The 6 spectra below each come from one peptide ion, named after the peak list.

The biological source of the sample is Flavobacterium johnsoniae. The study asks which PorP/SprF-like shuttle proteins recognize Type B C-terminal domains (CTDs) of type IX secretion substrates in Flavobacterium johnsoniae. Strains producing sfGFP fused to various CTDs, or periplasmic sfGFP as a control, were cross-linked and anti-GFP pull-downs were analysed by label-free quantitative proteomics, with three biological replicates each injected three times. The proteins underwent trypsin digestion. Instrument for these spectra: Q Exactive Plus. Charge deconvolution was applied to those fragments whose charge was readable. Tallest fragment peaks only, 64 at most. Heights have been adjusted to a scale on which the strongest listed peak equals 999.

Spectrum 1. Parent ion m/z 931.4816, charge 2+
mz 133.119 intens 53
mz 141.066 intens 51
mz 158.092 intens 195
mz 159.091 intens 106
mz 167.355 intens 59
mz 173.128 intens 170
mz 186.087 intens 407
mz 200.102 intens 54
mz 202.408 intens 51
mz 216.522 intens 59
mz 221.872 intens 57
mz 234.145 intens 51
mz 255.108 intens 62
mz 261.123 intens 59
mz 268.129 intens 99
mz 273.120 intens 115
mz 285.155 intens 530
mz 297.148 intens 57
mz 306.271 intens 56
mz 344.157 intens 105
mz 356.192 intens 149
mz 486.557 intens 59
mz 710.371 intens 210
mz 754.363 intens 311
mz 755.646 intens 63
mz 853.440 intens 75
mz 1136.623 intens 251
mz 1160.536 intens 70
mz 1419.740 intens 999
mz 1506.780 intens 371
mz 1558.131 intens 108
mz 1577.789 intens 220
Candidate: NAVASPADGLLVYDTDLK
Match confidence: 90%
Mods: none | Calculated monoisotopic mass: 1860.9469 Da | Precursor neutral mass: 1860.949 Da | Residues the ladder does not order: N1-A2, P6-D8, G9-L11, Y13-K18
Peak annotations: 158.092 [a2], 186.087 [b2], 268.129 [b3-NH3], 285.155 [b3], 356.192 [b4], 710.371 [y13++], 754.363 [y6], 853.440 [y7], 1136.623 [y10], 1419.740 [y13], 1506.780 [y14], 1577.789 [y15]

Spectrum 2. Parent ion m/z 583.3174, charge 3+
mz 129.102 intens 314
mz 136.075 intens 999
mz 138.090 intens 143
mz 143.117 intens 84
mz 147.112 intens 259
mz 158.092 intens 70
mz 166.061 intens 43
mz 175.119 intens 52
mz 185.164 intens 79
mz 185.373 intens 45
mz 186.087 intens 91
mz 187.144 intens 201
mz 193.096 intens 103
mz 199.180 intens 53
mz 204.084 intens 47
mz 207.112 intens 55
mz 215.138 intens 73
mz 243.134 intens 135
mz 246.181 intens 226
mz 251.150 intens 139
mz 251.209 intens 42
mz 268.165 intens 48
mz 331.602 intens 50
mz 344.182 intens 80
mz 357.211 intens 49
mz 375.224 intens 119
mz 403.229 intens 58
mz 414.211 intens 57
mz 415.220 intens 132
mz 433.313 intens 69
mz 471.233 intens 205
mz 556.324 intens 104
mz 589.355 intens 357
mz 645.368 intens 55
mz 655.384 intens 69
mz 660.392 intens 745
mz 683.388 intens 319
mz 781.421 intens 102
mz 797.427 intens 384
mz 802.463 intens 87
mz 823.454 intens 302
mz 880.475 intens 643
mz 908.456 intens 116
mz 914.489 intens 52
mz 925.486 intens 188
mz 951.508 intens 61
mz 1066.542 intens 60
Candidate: IHYGIVNAGYATLEVK
Match confidence: 99%
Mods: none | Calculated monoisotopic mass: 1746.9305 Da | Precursor neutral mass: 1746.930 Da | Residues the ladder does not order: I1-H2, I5-V6, T12-L13
Peak annotations: 129.102 [y1-H2O], 136.075 [immonium Y], 147.112 [y1], 158.092 [int(NA-CO)], 186.087 [int(NA)], 187.144 [int(TL-CO)], 215.138 [int(TL)], 243.134 [int(LE)], 246.181 [y2], 251.150 [b2], 344.182 [int(TLE)], 357.211 [y3-H2O], 375.224 [y3], 403.229 [y7-H2O++], 414.211 [b3], 415.220 [int(ATLE)], 471.233 [b4], 589.355 [y5], 660.392 [y6], 683.388 [b6], 797.427 [b7], 823.454 [y7], 880.475 [y8], 908.456 [b9-NH3], 925.486 [b9], 951.508 [y9]

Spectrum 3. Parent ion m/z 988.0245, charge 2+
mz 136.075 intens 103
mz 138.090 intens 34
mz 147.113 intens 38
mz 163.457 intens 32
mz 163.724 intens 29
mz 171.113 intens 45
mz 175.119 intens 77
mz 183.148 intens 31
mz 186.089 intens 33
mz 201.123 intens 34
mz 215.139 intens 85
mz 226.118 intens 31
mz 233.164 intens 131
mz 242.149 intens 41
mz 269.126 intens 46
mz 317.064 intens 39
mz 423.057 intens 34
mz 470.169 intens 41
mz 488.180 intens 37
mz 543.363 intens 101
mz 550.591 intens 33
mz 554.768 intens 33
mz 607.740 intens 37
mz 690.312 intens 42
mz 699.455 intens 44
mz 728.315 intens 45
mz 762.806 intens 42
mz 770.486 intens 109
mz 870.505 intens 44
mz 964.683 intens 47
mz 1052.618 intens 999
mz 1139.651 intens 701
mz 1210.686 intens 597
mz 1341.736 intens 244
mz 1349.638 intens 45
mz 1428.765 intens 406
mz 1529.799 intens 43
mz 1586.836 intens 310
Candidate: FLQGTSMASPNAAGVAALIR
Match confidence: 99%
Mods: none | Calculated monoisotopic mass: 1974.0357 Da | Precursor neutral mass: 1974.034 Da | Residues the ladder does not order: F1-Q3, P10-A12, G14-V15, A16-I19
Peak annotations: 171.113 [int(VA)], 175.119 [y1], 186.089 [int(QG)], 233.164 [a2], 242.149 [int(LQ)], 543.363 [y5], 699.455 [y7], 770.486 [y8], 1052.618 [y11], 1139.651 [y12], 1210.686 [y13], 1341.736 [y14], 1428.765 [y15], 1529.799 [y16], 1586.836 [y17]

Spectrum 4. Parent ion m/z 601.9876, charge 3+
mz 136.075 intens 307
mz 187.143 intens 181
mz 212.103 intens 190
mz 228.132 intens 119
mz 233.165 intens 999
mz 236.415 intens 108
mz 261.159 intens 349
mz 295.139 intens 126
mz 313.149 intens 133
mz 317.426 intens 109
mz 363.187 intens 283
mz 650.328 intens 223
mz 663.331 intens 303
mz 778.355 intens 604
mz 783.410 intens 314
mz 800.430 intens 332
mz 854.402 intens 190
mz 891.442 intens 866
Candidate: FIINPNTILDNSVSEK
Match confidence: 90%
Mods: none | Calculated monoisotopic mass: 1802.9414 Da | Precursor neutral mass: 1802.941 Da | Residues the ladder does not order: F1-I2, I3-T7, N11-V13, S14-K16
Peak annotations: 212.103 [int(NP)], 228.132 [int(IN)], 233.165 [a2], 261.159 [b2], 295.139 [int(PNT-H2O)], 313.149 [int(PNT)], 363.187 [y3], 650.328 [y12-NH3++], 663.331 [y6], 778.355 [y7], 783.410 [b7-NH3], 800.430 [b7], 891.442 [y8]

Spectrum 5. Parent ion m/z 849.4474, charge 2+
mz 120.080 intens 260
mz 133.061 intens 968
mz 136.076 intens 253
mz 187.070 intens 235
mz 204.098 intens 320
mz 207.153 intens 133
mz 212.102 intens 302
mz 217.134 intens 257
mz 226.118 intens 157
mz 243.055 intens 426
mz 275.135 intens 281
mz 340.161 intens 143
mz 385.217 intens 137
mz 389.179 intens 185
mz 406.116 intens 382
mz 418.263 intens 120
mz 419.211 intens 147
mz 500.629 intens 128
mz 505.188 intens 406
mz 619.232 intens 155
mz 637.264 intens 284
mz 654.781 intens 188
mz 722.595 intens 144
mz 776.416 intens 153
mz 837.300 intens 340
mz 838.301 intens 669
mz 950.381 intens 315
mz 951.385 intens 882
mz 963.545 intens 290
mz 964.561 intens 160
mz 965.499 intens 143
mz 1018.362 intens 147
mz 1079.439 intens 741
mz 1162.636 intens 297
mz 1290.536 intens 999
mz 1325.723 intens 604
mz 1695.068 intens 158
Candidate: FPQYAQIAVFDIASK
Match confidence: 90%
Mods: none | Calculated monoisotopic mass: 1696.8825 Da | Precursor neutral mass: 1696.880 Da | Residues the ladder does not order: F1-Q3, A5-Q6, I7-D11, I12-K15
Peak annotations: 120.080 [immonium F], 136.076 [immonium Y], 217.134 [a2], 418.263 [y4], 963.545 [y9], 1162.636 [y11], 1325.723 [y12]

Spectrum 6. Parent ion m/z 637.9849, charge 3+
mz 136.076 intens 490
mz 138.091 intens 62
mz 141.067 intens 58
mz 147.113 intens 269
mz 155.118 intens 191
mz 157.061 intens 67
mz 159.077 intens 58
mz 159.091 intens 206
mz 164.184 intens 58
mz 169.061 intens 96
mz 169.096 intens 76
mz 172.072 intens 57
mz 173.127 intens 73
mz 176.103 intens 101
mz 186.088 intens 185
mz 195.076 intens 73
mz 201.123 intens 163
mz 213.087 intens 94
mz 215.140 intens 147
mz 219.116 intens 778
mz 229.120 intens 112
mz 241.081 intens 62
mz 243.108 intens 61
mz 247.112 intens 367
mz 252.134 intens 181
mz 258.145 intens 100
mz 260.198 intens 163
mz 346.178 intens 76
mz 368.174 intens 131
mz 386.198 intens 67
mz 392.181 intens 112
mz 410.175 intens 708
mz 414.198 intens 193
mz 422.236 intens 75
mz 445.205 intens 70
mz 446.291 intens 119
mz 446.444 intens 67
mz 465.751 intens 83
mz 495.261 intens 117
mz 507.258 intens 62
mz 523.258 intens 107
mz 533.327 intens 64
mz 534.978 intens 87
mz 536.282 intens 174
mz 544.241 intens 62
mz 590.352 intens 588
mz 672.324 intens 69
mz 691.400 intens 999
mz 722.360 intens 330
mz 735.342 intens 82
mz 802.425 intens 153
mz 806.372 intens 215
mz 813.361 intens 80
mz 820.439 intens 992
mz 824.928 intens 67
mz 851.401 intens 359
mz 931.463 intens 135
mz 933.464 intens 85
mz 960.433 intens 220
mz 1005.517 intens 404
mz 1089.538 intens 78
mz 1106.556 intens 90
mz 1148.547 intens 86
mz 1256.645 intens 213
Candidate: M[Oxidation]VYIDPATGQETGSSVIK
Match confidence: 99%
Mods: oxidation on M1 | Calculated monoisotopic mass: 1910.9295 Da | Precursor neutral mass: 1910.933 Da | Residues the ladder does not order: M1-V2, D5-P6, G9-Q10, S15-V16
Peak annotations: 136.076 [immonium Y], 141.067 [int(TG-H2O)], 147.113 [y1], 159.077 [int(TG)], 169.096 [int(PA)], 186.088 [int(GQ)], 201.123 [int(ID-CO)], 213.087 [int(DP)], 215.140 [y4-NH3++], 219.116 [a2], 229.120 [int(ID)], 247.112 [b2], 260.198 [y2], 346.178 [b3-CH4SO], 392.181 [int(YID)], 410.175 [b3], 446.291 [y4], 465.751 [y9-H2O++], 495.261 [a4], 523.258 [b4], 533.327 [y5], 590.352 [y6], 691.400 [y7], 735.342 [b6], 802.425 [y8-H2O], 806.372 [b7], 820.439 [y8], 931.463 [y9-NH3], 1005.517 [y10], 1089.538 [y11-NH3], 1106.556 [y11], 1256.645 [y13-H2O]